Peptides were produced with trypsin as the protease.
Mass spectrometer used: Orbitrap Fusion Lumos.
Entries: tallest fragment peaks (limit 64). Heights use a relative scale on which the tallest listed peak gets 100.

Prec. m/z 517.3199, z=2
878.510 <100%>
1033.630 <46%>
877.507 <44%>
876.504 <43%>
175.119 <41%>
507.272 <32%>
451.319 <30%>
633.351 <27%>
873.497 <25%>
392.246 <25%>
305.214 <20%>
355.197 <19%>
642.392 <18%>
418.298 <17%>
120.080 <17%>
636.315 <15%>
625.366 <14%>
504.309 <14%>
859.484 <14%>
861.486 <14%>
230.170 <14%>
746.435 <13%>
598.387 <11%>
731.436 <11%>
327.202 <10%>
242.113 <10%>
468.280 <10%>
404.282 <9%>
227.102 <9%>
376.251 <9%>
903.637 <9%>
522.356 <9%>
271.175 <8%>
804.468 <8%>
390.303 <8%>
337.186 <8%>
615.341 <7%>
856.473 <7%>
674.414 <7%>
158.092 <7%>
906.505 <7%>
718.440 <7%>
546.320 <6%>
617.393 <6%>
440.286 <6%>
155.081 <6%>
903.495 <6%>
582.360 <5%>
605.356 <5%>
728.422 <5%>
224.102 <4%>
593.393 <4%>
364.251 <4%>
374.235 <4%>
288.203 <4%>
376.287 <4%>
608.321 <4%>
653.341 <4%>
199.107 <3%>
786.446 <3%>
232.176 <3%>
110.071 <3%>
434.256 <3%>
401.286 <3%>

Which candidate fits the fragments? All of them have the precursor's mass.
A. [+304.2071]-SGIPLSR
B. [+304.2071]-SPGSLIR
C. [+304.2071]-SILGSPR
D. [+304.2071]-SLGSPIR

[+304.2071]-SPGSLIR, choice B.

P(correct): 95%
Interpreted peaks:
y(1)-NH3+: 158.092
y(1)+: 175.119
int(PGS-H2O): 224.102
int(PGS): 242.113
y(2)-NH3+: 271.175
y(2)+: 288.203
intact tag: 305.214
int(PGSL): 355.197
a(1)+: 364.251
b(1)+: 392.246
y(3)+: 401.286
int(PGSLI): 468.280
b(3)+: 546.320
a(4)+: 605.356
b(4)-H2O+: 615.341
y(6)-NH3+: 625.366
b(4)+: 633.351
y(6)+: 642.392
a(5)+: 718.440
b(5)-H2O+: 728.422
b(5)+: 746.435
precursor+: 1033.630